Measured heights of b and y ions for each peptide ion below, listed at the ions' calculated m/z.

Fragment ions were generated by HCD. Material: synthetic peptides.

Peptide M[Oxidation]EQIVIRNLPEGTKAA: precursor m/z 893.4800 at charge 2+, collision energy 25
405.144 17 b3
673.352 50 y7
813.438 17 b14 2+
848.956 100 b15 2+
1113.609 67 b9

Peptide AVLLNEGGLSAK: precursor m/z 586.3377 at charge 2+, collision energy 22
147.113 6 y1
171.113 58 b2
218.150 4 y2
284.197 67 b3
305.182 12 y3
388.201 2 y8 2+
397.281 21 b4
418.266 2 y4
444.743 6 y9 2+
475.287 4 y5
501.285 100 y10 2+
511.324 5 b5
532.309 27 y6
550.819 6 y11 2+
640.366 6 b6
661.352 19 y7
775.394 91 y8
867.493 3 b9
888.479 58 y9
954.525 2 b10
1001.563 54 y10

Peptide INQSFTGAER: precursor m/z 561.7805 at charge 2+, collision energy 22
175.119 8 y1
228.134 70 b2
304.162 11 y2
356.193 38 b3
375.199 6 y3
432.220 38 y4
443.225 14 b4
448.217 45 y8 2+
505.239 56 y9 2+
533.268 54 y5
590.293 7 b5
680.336 52 y6
691.341 4 b6
767.368 100 y7
895.427 83 y8
948.442 1 b9
1009.470 17 y9

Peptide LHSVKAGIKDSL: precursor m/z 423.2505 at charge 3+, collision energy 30
110.071 41 immonium H
132.102 25 y1
219.134 12 y2
251.150 100 b2
283.176 4 b5 2+
318.695 8 b6 2+
334.161 3 y3
338.182 23 b3
347.206 3 b7 2+
352.203 3 y7 2+
416.250 31 y8 2+
437.251 8 b4
462.256 33 y4
465.785 4 y9 2+
467.795 2 b9 2+
509.301 49 y10 2+
525.309 6 b10 2+
565.346 3 b5
568.825 24 b11 2+
575.340 8 y5
577.830 50 y11 2+
632.361 39 y6
693.404 3 b7
703.398 30 y7
831.493 16 y8
930.562 2 y9
1017.594 3 y10

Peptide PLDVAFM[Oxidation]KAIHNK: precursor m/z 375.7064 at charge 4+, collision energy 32
147.113 23 y1
211.144 18 b2
261.156 37 y2
326.171 100 b3
355.719 4 y6 2+
398.215 30 y3
425.239 33 b4
429.237 6 y7 2+
496.277 14 b5
502.771 8 y8 2+
511.299 12 y4
538.289 5 y9 2+
582.336 31 y5
710.431 18 y6

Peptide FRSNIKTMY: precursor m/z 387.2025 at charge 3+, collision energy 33
182.081 100 y1
196.108 1 b3 2+
253.130 2 b4 2+
304.177 16 b2
313.122 3 y2
373.719 2 b6 2+
391.209 10 b3
424.243 75 b7 2+
489.763 5 b8 2+
505.252 91 b4
542.264 12 y4
618.336 55 b5
746.431 42 b6
847.478 3 b7

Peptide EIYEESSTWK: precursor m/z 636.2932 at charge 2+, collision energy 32
147.113 14 y1
243.134 36 b2
333.192 43 y2
406.197 3 b3
434.240 21 y3
515.230 7 y8 2+
521.272 24 y4
535.240 1 b4
608.304 61 y5
737.346 92 y6
866.389 79 y7
1029.452 100 y8
1142.536 2 y9

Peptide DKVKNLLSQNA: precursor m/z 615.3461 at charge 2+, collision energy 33
204.098 100 y2
244.129 51 b2
332.156 15 y3
343.198 48 b3
349.713 2 b6 2+
406.255 6 b7 2+
419.188 22 y4
449.771 10 b8 2+
471.293 15 b4
513.801 21 b9 2+
532.273 7 y5
557.833 5 y10 2+
570.822 20 b10 2+
585.336 13 b5
645.357 4 y6
698.420 34 b6
759.400 3 y7
811.504 70 b7
887.495 17 y8
898.536 31 b8
986.563 16 y9
1026.594 31 b9

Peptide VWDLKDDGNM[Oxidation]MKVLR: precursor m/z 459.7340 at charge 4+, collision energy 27
175.119 8 y1
286.155 8 b2
288.203 5 y2
387.271 8 y3
401.182 6 b3
441.557 15 y11 3+
479.251 38 y12 3+
482.757 13 y8 2+
515.366 2 y4
517.594 55 y13 3+
540.270 9 y9 2+
579.620 100 y14 3+
597.784 38 y10 2+
661.831 20 y11 2+
718.373 11 y12 2+
775.887 7 y13 2+

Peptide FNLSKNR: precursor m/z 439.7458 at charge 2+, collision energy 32
175.119 36 y1
252.648 1 y4 2+
262.119 58 b2
289.162 12 y2
309.190 12 y5 2+
366.212 22 y6 2+
375.203 3 b3
417.257 19 y3
504.289 100 y4
617.373 86 y5
704.373 1 b6
731.416 39 y6

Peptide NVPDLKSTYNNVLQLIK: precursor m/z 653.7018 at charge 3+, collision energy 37
147.113 40 y1
214.119 8 b2
260.197 29 y2
373.281 31 y3
428.232 1 b8 2+
501.340 31 y4
566.785 3 b10 2+
614.424 100 y5
623.807 7 b11 2+
667.377 11 b6
713.492 32 y6
754.409 3 b7
827.535 24 y7
855.457 4 b8
941.578 23 y8
1018.520 5 b9
1104.641 5 y9
1132.563 4 b10
1205.689 4 y10
1246.606 3 b11
1292.721 9 y11

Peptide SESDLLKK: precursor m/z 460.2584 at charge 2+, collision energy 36
147.113 40 y1
217.082 92 b2
251.192 2 y4 2+
275.208 90 y2
304.114 5 b3
352.221 4 y6 2+
388.292 36 y3
419.141 9 b4
501.376 40 y4
532.225 5 b5
616.403 19 y5
703.435 100 y6
832.477 10 y7

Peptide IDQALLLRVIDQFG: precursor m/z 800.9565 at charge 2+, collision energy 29
223.108 100 y2
229.118 53 b2
351.166 15 y3
357.177 75 b3
428.214 67 b4
466.193 16 y4
511.821 10 b9 2+
541.298 47 b5
568.364 21 b10 2+
579.277 27 y5
625.877 18 b11 2+
654.382 33 b6
689.906 9 b12 2+
834.447 62 y7
923.567 25 b8
947.531 84 y8
1022.636 41 b9
1060.615 95 y9
1135.720 59 b10
1173.699 51 y10
1244.736 40 y11
1250.747 56 b11
1378.805 27 b12